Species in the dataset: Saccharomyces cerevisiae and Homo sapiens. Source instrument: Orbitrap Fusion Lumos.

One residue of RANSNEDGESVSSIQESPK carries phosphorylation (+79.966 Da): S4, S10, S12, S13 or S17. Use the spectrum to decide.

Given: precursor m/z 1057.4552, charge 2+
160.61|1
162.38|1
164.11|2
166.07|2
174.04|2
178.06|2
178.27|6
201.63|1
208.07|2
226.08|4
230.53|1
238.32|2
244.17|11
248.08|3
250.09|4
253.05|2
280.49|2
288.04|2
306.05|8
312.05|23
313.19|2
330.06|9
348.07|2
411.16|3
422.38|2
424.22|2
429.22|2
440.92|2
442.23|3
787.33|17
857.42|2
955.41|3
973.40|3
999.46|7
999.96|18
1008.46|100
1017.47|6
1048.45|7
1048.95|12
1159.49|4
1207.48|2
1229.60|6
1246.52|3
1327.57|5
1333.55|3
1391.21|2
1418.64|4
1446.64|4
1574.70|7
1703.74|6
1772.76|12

Site = S17; peptide = RANSNEDGESVSSIQES(+79.97)PK. When tested against b14 at 1446.64, b15 at 1574.70 and b16 at 1703.74, the placement at S17 holds and the placement at S13 does not. On the basis of b14 at 1446.64, b15 at 1574.70 and b16 at 1703.74, the site that fits is S17, not S12. The modification must be on S17, not on S10, to fit b14 at 1446.64, b15 at 1574.70 and b16 at 1703.74.

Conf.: 99%
What each peak is: 1008.46 [p-H3PO4^2] | 787.33 [b7] | 1048.95 [p-NH3^2] | 244.17 [y2] | 1048.45 [p-H2O^2] | 1574.70 [b15] | 1229.60 [y12-H3PO4] | 1703.74 [b16] | 1327.57 [y12] | 1418.64 [a14] | 1446.64 [b14] | 1159.49 [b11] | 1246.52 [b12] | 1333.55 [b13] | 955.41 [y8] | 442.23 [y4-H3PO4] | 411.16 [y3] | 973.40 [b9] | 313.19 [y3-H3PO4] | 429.22 [b4]